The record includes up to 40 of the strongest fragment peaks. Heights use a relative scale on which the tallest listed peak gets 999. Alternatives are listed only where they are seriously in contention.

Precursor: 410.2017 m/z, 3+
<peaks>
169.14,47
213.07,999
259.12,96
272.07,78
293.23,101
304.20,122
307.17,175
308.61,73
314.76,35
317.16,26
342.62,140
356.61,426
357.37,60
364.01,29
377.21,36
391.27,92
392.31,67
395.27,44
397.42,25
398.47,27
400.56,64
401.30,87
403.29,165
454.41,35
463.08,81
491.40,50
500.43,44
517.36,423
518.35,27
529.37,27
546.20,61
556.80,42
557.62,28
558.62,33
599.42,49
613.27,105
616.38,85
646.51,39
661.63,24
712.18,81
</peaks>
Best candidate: FHC(cam)PAVNVER (confident, 99%)
Formula: C53H81N17O15S; Theoretical neutral mass: 1227.5819 Da; Error: +1.1 ppm; Intensity explained: 42%; Backbone bonds with an ion: 4 of 9; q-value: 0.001; Residues the ladder does not order: F1-A5, E9-R10
Peak identities:
m/z 259.12: y4++
m/z 304.20: y2
m/z 307.17: b5++
m/z 308.61: y5++
m/z 356.61: b6++
m/z 403.29: y3
m/z 463.08: b8++
m/z 517.36: y4
m/z 518.35: y4 iso1
m/z 613.27: b5
m/z 616.38: y5

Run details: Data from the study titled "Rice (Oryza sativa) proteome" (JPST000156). This sample is of Oryza sativa origin. Sample details: material: undifferentiated cultured cells; extract: tryptic digest; fraction: IEF fraction 4. Protein digestion was performed with trypsin. The mass spectrometer was LTQ Orbitrap. Low-resolution MS/MS; allow 0.5 m/z on fragment masses.